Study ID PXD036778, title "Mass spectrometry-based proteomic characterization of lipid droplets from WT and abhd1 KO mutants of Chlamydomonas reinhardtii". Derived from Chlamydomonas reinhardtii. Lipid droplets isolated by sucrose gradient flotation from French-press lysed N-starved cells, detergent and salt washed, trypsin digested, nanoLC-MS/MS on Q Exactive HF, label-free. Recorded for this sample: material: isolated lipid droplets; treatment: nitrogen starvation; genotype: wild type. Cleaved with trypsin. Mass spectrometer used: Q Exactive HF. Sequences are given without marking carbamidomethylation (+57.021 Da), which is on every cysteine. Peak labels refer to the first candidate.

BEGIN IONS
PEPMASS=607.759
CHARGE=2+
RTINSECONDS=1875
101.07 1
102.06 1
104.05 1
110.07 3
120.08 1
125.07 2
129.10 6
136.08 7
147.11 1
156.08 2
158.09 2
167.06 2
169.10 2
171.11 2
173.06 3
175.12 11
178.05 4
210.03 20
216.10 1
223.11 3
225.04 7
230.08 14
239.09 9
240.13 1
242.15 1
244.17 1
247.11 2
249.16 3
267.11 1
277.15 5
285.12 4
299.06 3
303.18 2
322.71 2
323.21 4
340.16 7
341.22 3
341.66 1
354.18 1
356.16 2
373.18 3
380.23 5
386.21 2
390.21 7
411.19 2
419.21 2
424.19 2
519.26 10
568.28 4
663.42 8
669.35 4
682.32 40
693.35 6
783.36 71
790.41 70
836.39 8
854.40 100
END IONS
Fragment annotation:
* 102.06 = immonium E
* 104.05 = immonium M
* 136.08 = immonium Y
* 158.09 = y1-NH3
* 173.06 = b2
* 175.12 = y1
* 216.10 = int. NT
* 230.08 = b3
* 341.66 = y5++
* 373.18 = y3-NH3
* 390.21 = y3
* 519.26 = y4
* 682.32 = y5
* 783.36 = y6
* 836.39 = y7-H2O
* 854.40 = y7
Peptide: DGGMATYENTR
Reliability: very high, 99%
Lower-ranked matches: none
Modifications: none; Explained intensity: 57%; Protein: Terpene cyclase/mutase family member (CHLRE_01g011100v5, A0A2K3E5J2); Protein positions: 537-547; Measured neutral mass: 1213.503 Da; Residues the ladder does not order: D1-G2, N9-T10